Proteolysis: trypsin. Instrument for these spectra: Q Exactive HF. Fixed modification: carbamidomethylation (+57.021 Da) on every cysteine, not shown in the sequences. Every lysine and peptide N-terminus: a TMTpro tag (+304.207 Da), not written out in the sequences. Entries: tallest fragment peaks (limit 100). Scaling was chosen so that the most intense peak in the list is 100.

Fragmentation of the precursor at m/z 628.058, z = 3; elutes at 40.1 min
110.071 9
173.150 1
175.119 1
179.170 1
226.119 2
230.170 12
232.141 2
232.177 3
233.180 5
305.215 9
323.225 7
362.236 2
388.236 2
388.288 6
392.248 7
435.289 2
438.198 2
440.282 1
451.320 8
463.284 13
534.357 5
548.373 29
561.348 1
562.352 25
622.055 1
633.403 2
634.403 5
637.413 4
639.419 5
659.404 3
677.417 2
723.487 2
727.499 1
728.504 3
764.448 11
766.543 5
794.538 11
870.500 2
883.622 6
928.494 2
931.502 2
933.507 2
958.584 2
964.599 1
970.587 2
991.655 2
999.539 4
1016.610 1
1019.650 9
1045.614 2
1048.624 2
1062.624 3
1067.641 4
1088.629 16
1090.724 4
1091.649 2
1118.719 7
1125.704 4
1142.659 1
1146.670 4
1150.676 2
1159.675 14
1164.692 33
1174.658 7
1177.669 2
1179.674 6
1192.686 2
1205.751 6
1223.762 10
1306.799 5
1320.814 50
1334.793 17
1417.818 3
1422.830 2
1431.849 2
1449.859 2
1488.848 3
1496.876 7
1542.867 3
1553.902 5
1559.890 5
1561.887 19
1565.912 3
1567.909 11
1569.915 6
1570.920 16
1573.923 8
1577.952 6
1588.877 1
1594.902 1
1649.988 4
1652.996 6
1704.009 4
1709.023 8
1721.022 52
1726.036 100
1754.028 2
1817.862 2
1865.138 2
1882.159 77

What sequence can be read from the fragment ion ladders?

Taking the precursor at m/z 628.058 with its charge of 3+, we get a neutral mass of 1881.152 Da.

y-ion series, C-terminus onward, starting at 19.018 (water plus a proton):
y1 451.320: +432.302 = K(+304.21)
y2 548.373: +97.053 = P
y3 677.417: +129.044 = E
y4 764.448: +87.031 = S
y? 1088.629: +324.181 = residues left unassigned
What is left from the last y ion to MH+: 793.53 = tentatively G + K(+304.21), after taking off the terminal +304.21, order unknown

b fragments, read from the N-terminus, starting with one proton (1.007):
b1 362.236: +361.229 = G with the terminal +304.21
b2 794.538: +432.302 = K(+304.21)
b4 1019.650: +225.112 = tentatively P + Q, order unknown
b5 1118.719: +99.069 = V
b6 1205.751: +87.032 = S
b7 1334.793: +129.042 = E
b8 1431.849: +97.056 = P
End of the b ladder to MH+ - H2O: 432.30 = K(+304.21)

These singly charged ions give only part of the sequence: GK[gap 225.112]VSEPK.

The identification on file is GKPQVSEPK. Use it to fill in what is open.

PQ weighs 225.111, for the gap of 225.112.
Total: 1881.151 Da calculated, 1881.152 Da from the precursor.

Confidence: 99%
Assigned peaks:
- 1882.159: precursor
- 548.373: y2
- 1334.793: b7
- 1088.629: y7
- 794.538: b2
- 764.448: y4
- 305.215: cleaved tag
- 1019.650: b4
- 451.320: y1
- 1118.719: b5
- 1205.751: b6
- 1306.799: a7
- 766.543: a2
- 1090.724: a5
- 659.404: y3-H2O
- 991.655: a4
- 1431.849: b8
- 677.417: y3
- 362.236: b1
- 622.055: precursor-H2O+++
Apparently also in the isolation window: SAVPPGADKK [z=3] - b2 463.284, b3 562.352, y2 883.622, b8 999.539, y6 1223.762, y7 1320.814